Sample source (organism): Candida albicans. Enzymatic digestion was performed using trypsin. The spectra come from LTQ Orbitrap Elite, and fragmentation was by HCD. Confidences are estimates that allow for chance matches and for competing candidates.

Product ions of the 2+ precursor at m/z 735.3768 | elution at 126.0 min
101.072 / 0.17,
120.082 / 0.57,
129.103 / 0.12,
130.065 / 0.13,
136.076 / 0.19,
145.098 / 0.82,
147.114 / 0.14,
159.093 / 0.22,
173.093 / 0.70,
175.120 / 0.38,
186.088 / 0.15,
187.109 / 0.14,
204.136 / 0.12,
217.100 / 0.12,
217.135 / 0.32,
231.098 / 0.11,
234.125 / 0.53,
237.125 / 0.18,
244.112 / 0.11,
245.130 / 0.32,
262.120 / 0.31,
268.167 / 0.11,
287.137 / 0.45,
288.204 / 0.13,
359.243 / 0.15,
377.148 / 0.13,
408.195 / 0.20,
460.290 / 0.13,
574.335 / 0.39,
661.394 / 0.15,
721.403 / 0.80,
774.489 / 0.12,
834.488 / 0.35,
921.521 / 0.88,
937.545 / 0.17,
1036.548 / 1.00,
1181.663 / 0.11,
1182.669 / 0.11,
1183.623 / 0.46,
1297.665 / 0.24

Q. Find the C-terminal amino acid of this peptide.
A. R (arginine).

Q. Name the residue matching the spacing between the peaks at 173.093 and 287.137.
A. The gap is 114.044, which matches asparagine (N), residue mass 114.043.

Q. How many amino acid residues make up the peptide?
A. 13 residues long.

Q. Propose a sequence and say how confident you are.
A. TANFDSLFNTALR [99%]

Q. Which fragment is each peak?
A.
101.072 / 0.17 unassigned,
120.082 / 0.57 imm F,
129.103 / 0.12 unassigned,
130.065 / 0.13 unassigned,
136.076 / 0.19 unassigned,
145.098 / 0.82 a2+,
147.114 / 0.14 unassigned,
159.093 / 0.22 unassigned,
173.093 / 0.70 b2+,
175.120 / 0.38 y1+,
186.088 / 0.15 AN internal,
187.109 / 0.14 unassigned,
204.136 / 0.12 unassigned,
217.100 / 0.12 unassigned,
217.135 / 0.32 unassigned,
231.098 / 0.11 unassigned,
234.125 / 0.53 NF-CO internal,
237.125 / 0.18 unassigned,
244.112 / 0.11 unassigned,
245.130 / 0.32 unassigned,
262.120 / 0.31 NF internal,
268.167 / 0.11 unassigned,
287.137 / 0.45 b3+,
288.204 / 0.13 y2+,
359.243 / 0.15 y3+,
377.148 / 0.13 NFD internal,
408.195 / 0.20 unassigned,
460.290 / 0.13 y4+,
574.335 / 0.39 y5+,
661.394 / 0.15 unassigned,
721.403 / 0.80 y6+,
774.489 / 0.12 unassigned,
834.488 / 0.35 y7+,
921.521 / 0.88 y8+,
937.545 / 0.17 unassigned,
1036.548 / 1.00 y9+,
1181.663 / 0.11 unassigned,
1182.669 / 0.11 unassigned,
1183.623 / 0.46 y10+,
1297.665 / 0.24 y11+

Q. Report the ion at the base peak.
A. m/z 1036.548 is labelled y9+, which refers to the last 9 residues (DSLFNTALR), charge 1+.